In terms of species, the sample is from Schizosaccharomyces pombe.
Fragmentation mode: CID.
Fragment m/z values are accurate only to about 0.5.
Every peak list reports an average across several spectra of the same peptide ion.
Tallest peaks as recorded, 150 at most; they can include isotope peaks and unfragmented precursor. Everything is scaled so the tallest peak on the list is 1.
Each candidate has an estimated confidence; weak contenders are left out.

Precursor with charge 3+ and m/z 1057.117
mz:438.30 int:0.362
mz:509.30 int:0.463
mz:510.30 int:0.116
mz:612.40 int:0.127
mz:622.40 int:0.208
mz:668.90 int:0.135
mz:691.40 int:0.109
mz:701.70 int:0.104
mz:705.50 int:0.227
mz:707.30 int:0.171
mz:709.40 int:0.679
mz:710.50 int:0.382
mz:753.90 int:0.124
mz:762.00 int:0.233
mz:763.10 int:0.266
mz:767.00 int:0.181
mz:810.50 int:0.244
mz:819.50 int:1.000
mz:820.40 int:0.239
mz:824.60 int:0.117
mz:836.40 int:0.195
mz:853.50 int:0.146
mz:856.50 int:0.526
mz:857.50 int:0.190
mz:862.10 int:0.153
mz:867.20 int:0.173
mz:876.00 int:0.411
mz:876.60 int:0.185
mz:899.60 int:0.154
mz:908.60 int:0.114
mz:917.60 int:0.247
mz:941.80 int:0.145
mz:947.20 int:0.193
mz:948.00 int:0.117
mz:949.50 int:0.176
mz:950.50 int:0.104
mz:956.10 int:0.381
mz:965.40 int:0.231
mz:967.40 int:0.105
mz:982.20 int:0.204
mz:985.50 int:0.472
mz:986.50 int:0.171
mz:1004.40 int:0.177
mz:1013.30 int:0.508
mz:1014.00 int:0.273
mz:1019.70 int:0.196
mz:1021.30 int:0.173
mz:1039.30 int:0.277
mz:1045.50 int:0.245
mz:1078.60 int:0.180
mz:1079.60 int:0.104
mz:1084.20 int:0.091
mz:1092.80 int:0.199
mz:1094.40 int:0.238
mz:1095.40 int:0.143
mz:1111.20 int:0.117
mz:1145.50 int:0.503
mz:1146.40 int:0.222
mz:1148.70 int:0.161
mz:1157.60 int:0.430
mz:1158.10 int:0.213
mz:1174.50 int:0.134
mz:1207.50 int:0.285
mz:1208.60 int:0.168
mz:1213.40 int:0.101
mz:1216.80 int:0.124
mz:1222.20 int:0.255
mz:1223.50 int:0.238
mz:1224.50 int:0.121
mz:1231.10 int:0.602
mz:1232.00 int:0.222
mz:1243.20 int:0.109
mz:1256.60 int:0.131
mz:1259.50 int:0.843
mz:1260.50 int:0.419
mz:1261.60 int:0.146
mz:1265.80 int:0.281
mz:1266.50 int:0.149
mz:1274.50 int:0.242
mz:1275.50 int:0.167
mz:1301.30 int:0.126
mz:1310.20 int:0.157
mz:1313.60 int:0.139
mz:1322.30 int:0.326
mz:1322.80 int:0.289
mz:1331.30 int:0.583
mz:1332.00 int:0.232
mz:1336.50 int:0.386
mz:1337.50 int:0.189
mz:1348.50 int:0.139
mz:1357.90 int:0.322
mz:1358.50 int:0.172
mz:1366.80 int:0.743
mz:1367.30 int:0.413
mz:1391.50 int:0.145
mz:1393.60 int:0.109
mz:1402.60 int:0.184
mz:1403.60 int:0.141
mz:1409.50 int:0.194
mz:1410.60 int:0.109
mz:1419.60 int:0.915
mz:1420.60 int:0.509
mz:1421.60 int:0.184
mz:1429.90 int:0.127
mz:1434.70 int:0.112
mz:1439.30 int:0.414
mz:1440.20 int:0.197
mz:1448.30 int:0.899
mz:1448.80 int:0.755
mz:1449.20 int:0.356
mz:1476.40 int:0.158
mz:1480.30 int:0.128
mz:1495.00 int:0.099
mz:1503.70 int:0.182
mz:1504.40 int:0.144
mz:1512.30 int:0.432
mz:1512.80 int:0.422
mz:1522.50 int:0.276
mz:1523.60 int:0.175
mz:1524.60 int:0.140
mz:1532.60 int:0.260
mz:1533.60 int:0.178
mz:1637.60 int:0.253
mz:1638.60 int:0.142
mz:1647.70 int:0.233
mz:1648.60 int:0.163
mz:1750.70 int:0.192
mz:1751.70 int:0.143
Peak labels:
438.30 y4
509.30 y5
622.40 y6
709.40 y7
856.50 y8
985.50 y9
1145.50 y10
1259.50 y11
1419.60 y12
1532.60 y13
767.00 y13^2
1647.70 y14
824.60 y14^2
917.60 y16^2
982.20 y17^2
1111.20 y19^2
1480.30 y27^2
691.40 b8
949.50 b10
1207.50 b12
1336.50 b13
668.90 b13^2
1393.60 b14
762.00 b15^2
1637.60 b16
819.50 b16^2
1750.70 b17
876.00 b17^2
956.10 b18^2
1013.30 b19^2
1157.60 b21^2
1231.10 b22^2
1274.50 b23^2
1331.30 b24^2
1366.80 b25^2
1448.30 b26^2
1512.30 b28^2
1402.60 y12-NH3
810.50 b16-H2O^2
1439.30 b26-H2O^2
510.30 y5 isotope
710.50 y7 isotope
857.50 y8 isotope
950.50 b10 isotope
986.50 y9 isotope
1146.40 y10 isotope
1208.60 b12 isotope
1260.50 y11 isotope
1337.50 b13 isotope
1403.60 y12-NH3 isotope
1420.60 y12 isotope
1533.60 y13 isotope
1638.60 b16 isotope
1648.60 y14 isotope
1751.70 b17 isotope
Assignment: IPGGASHAEEEEEGEDLC(cam)NC(cam)EFSLAYGAK, almost certain
PTMs: carbamidomethylation on C18 and carbamidomethylation on C20; Formula: C132H197N35O52S2; Bond coverage: 19 of 28; Protein: Elongation factor 3 (tef3, O94489); Protein positions: 419-447; Protein's organism: Schizosaccharomyces pombe